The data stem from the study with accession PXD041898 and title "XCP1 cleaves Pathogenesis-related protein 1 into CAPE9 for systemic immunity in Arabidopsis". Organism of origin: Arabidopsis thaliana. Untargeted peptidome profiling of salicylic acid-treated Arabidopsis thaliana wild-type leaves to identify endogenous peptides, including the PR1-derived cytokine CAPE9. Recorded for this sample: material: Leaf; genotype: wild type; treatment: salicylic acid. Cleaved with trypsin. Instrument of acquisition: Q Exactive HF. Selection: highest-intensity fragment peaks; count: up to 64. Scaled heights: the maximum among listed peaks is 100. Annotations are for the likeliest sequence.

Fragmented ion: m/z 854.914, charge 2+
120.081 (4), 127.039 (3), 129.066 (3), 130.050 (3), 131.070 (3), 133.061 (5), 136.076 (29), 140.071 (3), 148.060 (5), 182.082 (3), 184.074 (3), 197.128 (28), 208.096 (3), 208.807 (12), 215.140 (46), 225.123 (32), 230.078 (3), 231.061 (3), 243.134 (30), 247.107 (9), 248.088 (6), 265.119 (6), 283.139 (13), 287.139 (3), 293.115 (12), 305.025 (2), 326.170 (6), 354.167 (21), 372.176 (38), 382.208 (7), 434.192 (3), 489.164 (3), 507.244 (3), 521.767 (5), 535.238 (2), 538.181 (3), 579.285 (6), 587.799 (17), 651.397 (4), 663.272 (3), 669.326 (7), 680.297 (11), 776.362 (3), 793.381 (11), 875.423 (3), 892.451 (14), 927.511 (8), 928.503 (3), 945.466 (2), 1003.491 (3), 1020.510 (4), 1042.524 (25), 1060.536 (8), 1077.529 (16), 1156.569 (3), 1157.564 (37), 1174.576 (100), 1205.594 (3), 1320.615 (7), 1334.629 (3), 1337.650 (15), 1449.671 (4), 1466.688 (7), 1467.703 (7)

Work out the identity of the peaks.
133.061 y1 +N, 248.088 y2 +D, 680.297 y5 +RFE, 793.381 y6 +L, 892.451 y7 +V, 1020.510 y8 +Q, 1077.529 y9 +G, 1174.576 y10 +P, 587.799 y10^2+, 1337.650 y11 +Y, 669.326 y11^2+, 1466.688 y12 +E, 243.134 b2 +EI, 372.176 b3 +E, 535.238 b4 +Y, 230.078 y2-H2O, 231.061 y2-NH3, 663.272 y5-NH3, 776.362 y6-NH3, 875.423 y7-NH3, 1003.491 y8-NH3, 1156.569 y10-H2O, 1157.564 y10-NH3, 579.285 y10-NH3^2+, 1320.615 y11-NH3, 1449.671 y12-NH3, 225.123 b2-H2O, 354.167 b3-H2O, 215.140 a2, 507.244 a4, 265.119 internal EY-CO, 283.139 internal PGQ, 293.115 internal EY, 382.208 internal PGQV, 651.397 internal PGQVLR, 120.081 F immonium, 136.076 Y immonium, 1467.703 y12 13C

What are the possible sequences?
EIEYPGQVLRFEDN
Match confidence: 99%

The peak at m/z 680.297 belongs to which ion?
Ion: y5. m/z: 680.297. Corresponds to the last 5 residues (RFEDN), charge 1+.